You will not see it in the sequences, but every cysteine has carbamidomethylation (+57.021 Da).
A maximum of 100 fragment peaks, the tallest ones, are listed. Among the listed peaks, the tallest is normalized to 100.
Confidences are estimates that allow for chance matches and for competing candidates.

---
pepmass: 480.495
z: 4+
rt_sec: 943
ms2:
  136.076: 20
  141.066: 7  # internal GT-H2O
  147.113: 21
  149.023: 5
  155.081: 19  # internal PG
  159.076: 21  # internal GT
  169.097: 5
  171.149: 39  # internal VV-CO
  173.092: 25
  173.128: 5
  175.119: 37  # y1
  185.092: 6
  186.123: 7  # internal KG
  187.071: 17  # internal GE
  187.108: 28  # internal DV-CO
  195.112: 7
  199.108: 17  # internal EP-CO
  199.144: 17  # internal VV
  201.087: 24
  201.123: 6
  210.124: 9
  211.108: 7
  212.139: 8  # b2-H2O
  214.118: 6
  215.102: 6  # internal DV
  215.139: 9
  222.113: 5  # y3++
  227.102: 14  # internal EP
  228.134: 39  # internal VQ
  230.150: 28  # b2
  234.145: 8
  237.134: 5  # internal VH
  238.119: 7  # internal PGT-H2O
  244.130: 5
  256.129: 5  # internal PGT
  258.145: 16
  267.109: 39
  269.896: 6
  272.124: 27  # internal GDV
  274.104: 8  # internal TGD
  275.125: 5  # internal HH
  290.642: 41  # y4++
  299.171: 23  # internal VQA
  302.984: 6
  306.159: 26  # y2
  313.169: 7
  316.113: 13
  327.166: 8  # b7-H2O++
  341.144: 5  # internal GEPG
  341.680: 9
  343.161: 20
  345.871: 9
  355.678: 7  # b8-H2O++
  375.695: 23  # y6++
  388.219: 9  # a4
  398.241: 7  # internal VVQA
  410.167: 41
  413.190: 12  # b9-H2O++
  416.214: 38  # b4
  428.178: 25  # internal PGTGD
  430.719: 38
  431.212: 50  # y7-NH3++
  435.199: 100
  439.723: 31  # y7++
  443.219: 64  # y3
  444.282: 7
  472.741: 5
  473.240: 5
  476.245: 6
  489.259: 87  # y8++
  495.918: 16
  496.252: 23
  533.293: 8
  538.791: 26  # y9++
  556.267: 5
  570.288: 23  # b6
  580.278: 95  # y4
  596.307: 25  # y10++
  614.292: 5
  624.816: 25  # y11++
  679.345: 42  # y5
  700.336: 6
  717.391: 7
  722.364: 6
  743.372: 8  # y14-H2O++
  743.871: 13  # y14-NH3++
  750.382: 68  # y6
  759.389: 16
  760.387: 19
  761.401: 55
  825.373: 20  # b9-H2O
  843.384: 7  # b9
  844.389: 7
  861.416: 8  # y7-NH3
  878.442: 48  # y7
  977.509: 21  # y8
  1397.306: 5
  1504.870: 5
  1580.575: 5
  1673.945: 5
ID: TKGEPGTGDVVQAVHHMR, very high, 99%
PTMs: none
Elemental formula: C80H131N27O26S
Intensity explained: 65%
Taxon: Roseburia intestinalis
Stretches of unproven order: T1-K2, G3-E4, P5-G6

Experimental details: Source species: Roseburia intestinalis L1-82. Sample conditions: strain: L1-82; genome: PRJNA30005; medium: YCFA with 0.5% acetylated galactoglucomannan; time: mid-exponential phase. The protease used was trypsin. Spectra from Q Exactive, fragmentation method HCD.